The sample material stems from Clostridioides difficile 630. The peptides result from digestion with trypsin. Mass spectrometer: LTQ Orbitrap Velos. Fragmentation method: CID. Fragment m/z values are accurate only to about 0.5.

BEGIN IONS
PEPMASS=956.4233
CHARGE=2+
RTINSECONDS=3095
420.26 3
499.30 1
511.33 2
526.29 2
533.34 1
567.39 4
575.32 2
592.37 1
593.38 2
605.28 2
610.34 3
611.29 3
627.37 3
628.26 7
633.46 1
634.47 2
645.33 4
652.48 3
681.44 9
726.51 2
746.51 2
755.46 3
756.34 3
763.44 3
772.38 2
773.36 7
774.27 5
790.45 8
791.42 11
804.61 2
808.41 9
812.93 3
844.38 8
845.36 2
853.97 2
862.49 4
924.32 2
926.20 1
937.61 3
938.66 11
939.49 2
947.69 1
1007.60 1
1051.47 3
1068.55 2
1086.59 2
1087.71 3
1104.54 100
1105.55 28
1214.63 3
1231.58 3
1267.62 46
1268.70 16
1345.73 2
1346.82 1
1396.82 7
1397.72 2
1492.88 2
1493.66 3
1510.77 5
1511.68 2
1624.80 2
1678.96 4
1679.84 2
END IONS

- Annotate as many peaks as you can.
  y4 at 420.26, y5 +F at 567.39, y6 +N at 681.44, y7 +Y at 844.38, y9 +PY at 1104.54, y10 +Y at 1267.62, y11 +E at 1396.82, y12 +N at 1510.77, y13 +N at 1624.80, y13^2 at 812.93, y14^2 +V at 862.49, b6 at 645.33, b7 +Y at 808.41, b9 +PY at 1068.55, b10 +Y at 1231.58, b11 +N at 1345.73, y12-NH3 at 1493.66, b5-NH3 at 499.30, b6-H2O at 627.37, b6-NH3 at 628.26, b7-H2O at 790.45, b7-NH3 at 791.42, b9-NH3 at 1051.47, b10-NH3 at 1214.63, y7 M+1 at 845.36, y9 M+1 at 1105.55, y10 M+1 at 1268.70, b11 M+1 at 1346.82, y11 M+1 at 1397.72, y12 M+1 at 1511.68

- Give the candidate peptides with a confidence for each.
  {"TSVNNEYPYYNFGESK": "99%"}

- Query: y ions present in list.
  y4, y5, y6, y7, y9, y10, y11, y12, y13 and y14.